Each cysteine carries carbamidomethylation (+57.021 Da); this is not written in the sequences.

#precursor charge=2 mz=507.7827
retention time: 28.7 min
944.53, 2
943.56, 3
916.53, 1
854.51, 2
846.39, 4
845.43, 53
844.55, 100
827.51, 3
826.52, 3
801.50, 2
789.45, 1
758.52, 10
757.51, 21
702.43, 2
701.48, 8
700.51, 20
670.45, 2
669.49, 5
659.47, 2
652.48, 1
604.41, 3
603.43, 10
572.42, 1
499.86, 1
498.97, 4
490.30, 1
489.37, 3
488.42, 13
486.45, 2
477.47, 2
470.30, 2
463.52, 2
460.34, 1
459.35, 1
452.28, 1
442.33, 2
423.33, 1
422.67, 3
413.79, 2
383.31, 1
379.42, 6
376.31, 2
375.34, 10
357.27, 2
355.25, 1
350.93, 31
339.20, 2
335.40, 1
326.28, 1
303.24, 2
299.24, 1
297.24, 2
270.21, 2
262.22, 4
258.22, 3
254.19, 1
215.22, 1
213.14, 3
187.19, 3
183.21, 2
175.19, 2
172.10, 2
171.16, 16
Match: AVSGPDIISR (confident)
Elemental formula: C43H75N13O15
Theoretical neutral mass: 1013.5506 Da
Precursor mass error: +0.3 ppm
Intensity explained: 83%
Bond coverage: 9 of 9
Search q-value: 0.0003
Order taken from the database: none
Marked peaks:
mz,ion
171.16,b2
175.19,y1
258.22,b3
262.22,y2
297.24,b4-H2O
350.93,y6++
357.27,y3-H2O
375.34,y3
376.31,y3 isotope
379.42,y7++
470.30,y4-H2O
488.42,y4
489.37,y4 isotope
498.97,prec-H2O++
603.43,y5
604.41,y5 isotope
700.51,y6
701.48,y6 isotope
757.51,y7
758.52,y7 isotope
826.52,y8-H2O
844.55,y8
845.43,y8 isotope
943.56,y9
944.53,y9 isotope

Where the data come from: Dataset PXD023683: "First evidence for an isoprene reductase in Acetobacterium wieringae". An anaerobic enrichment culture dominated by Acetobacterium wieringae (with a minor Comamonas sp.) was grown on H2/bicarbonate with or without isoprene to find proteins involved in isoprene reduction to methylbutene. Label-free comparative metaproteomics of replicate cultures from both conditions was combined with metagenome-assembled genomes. Conditions of this sample: organism: enrichment culture (Acetobacterium wieringae and Comamonas sp.); material: cells; medium: H2/bicarbonate minimal medium; treatment: isoprene; time: 10 days. Enzyme used for proteolysis: trypsin. Spectra were recorded on Orbitrap Fusion Lumos using HCD fragmentation. Fragment m/z values are accurate only to about 0.5.